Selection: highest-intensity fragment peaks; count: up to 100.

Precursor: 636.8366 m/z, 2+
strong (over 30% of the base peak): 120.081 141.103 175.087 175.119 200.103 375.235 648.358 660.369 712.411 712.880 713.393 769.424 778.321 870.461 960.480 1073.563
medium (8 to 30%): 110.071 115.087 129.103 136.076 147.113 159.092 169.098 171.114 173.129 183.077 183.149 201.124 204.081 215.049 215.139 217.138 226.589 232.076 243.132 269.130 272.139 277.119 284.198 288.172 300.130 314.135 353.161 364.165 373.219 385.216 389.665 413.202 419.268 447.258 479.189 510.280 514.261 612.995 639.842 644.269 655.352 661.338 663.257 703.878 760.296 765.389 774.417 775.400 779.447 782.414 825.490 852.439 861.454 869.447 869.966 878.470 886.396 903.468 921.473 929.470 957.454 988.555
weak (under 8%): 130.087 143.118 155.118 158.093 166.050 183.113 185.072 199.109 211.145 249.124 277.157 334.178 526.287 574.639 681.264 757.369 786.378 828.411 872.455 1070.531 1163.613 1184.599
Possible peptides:
1. AQLGEIFELD[Dehydrated]R (probable, 90%)
Formula: C57H89N15O18; Mass error: +6.0 ppm; Bond coverage: 9 of 10; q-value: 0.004; From protein: Photosystem II CP47 reaction center protein (psbB, P56777); Residues: 424-434; Species: Arabidopsis thaliana; Order taken from the database: A1-Q2
Ions assigned:
- y1, 175.119
- y2, 272.139
- y3, 385.216
- y4, 514.261
- y5, 661.338
- y6, 774.417
- y7, 903.468
- y8, 960.480
- y9, 1073.563
- b2, 200.103
- y1-NH3, 158.093
- y10-NH3, 1184.599
- b2-NH3, 183.077
- immonium F, 120.081

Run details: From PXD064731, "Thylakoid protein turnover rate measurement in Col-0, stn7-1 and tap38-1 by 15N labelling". Sample species: Arabidopsis thaliana. The sample: strain: Col-0; genotype: wild type; treatment: 15N metabolic labelling. Digestion protease: trypsin. For these measurements the instrument was Orbitrap Exploris 240 and fragmentation was done by HCD.